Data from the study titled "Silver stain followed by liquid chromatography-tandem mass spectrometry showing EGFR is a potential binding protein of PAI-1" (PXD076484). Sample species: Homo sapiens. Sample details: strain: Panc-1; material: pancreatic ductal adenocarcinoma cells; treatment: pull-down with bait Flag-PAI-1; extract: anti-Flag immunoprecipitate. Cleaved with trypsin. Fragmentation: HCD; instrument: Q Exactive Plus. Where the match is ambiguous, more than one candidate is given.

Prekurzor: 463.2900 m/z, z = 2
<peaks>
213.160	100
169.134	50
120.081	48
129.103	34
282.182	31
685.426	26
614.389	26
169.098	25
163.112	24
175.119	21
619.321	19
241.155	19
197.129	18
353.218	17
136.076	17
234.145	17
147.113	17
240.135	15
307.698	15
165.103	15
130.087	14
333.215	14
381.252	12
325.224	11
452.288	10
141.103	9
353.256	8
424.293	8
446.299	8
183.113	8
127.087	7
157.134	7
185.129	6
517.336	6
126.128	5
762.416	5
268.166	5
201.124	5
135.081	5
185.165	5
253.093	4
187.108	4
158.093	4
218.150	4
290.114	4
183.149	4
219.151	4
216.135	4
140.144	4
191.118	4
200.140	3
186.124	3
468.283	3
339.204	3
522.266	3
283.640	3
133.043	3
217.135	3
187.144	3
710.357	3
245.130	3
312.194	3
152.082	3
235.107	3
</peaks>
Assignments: y1 +K = 147.113 | y2 +S = 234.145 | y3 +V = 333.215 | y4 +L = 446.299 | y5 +A = 517.336 | y6 +P = 614.389 | y6²⁺ = 307.698 | y7 +A = 685.426 | b2 +[Delta:H(2)C(2)]-TI = 241.155 | b3 +A = 312.194 | y1-H2O = 129.103 | y1-NH3 = 130.087 | y2-H2O = 216.135 | a2 = 213.160 | internal APA = 240.135 | internal IAP = 282.182 | internal IAPA = 353.218 | internal PALV = 381.252 | internal PALVS = 468.283
Sequences that fit: {"[Delta:H(2)C(2)]-TIAPALVSK": 0.80}
Measured neutral mass: 924.565 Da